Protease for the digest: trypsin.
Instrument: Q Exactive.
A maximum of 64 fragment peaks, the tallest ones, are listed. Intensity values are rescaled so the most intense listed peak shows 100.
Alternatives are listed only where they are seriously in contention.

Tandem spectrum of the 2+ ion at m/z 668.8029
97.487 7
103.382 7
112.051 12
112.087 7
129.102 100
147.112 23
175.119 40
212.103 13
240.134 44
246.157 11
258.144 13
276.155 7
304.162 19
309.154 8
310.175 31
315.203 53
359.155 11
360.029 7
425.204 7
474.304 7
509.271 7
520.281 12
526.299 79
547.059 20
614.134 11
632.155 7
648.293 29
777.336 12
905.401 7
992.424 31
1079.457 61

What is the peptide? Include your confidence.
{"EKSSQESGEEAR": "99%"}

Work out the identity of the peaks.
{"y10+": 1079.46, "b2-H2O+": 240.13, "y1+": 175.12, "y9+": 992.42, "y6+": 648.29, "b2+": 258.14, "y7+": 777.34, "y2+": 246.16, "imm. R-NH3": 112.09, "y8+": 905.40}